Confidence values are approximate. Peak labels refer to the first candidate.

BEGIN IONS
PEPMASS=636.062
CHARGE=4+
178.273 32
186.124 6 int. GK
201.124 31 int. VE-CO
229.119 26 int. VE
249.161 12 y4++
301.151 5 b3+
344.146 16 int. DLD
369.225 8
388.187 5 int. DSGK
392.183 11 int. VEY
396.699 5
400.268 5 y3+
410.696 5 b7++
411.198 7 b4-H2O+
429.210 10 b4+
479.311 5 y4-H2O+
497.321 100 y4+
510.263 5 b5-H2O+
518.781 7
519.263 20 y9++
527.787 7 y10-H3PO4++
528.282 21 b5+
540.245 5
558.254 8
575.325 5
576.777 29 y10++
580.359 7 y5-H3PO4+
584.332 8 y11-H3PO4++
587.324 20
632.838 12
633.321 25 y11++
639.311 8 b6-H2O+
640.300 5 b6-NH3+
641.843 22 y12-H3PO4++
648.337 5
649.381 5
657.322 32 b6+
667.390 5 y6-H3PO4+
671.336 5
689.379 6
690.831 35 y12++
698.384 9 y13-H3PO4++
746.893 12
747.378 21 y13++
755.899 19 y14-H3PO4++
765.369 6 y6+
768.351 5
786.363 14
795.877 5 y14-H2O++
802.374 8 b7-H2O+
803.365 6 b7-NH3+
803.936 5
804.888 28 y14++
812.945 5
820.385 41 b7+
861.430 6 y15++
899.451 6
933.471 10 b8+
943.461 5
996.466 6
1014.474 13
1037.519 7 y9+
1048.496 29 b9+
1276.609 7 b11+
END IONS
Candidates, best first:
1. GDKQVEYLDLDLDSGKST(ph)PPRK (75%)
2. GDKQVEYLDLDLDSGKS(ph)TPPRK (20%)
The fragments leave the site open.
Neutral mass: 2540.219 Da

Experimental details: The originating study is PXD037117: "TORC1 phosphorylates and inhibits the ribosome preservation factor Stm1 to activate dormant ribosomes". Organisms in this study: Saccharomyces cerevisiae and Homo sapiens. Sample details: extract: phosphopeptides (Fe(III)-IMAC enrichment). Instrument used: Orbitrap Fusion Lumos.